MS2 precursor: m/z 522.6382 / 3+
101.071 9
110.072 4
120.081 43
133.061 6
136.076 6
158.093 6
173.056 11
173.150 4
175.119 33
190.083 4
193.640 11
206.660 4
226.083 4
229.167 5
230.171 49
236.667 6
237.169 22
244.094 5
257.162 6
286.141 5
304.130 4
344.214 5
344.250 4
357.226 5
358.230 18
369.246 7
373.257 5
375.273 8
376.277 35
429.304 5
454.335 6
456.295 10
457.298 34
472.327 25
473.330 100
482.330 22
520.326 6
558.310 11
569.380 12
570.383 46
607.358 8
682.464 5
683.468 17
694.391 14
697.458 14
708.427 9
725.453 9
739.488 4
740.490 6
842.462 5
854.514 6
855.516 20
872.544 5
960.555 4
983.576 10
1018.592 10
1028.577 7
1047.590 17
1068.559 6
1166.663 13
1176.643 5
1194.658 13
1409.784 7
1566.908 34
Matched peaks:
175.119  y1 +R
373.257  y3 +VV
520.326  y4 +F
607.358  y5 +S
694.391  y6 +S
193.640  b1 2+ +[TMT6plex]-R
725.453  b4 +IPE
158.093  y1-NH3
257.162  y2-NH3
482.330  b2-NH3
708.427  b4-NH3
854.514  b5-H2O
1028.577  b7-H2O
697.458  a4
120.081  Imm-F
230.171  whole tag
Interpretation: [TMT6plex]-RIPEFSSFVVR (0.99)
Mods: a TMT 6/10/11-plex tag on the N-terminus
Molecular formula: C70[13C]4H117N18[15N]O18
Theoretical neutral mass: 1564.8929 Da
Share of listed intensity explained: 29%
Bonds covered: 7 of 10
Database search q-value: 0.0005
Protein: Aspartate--tRNA ligase, mitochondrial (DARS2, Q6PI48)
Taxon: Homo sapiens
Measured neutral mass: 1564.893 Da
Residues whose order the peaks leave open: I2-E4

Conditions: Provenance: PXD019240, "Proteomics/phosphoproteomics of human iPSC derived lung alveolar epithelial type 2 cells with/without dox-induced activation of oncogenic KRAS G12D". The biological source of the sample is Homo sapiens. Recorded for this sample: strain: iPSC line with NKX2-1 GFP and SFTPC tdTomato reporters; material: iPSC-derived alveolar epithelial type 2 cells; genotype: doxycycline-inducible KRAS G12D in AAVS1; extract: whole proteome; tmt mix: doxycycline vs vehicle. The proteins had been digested by trypsin. For these measurements the instrument was Q Exactive HF-X. Peaks come from MaxQuant's processed lists, in which most multiply charged fragments are given as 1+.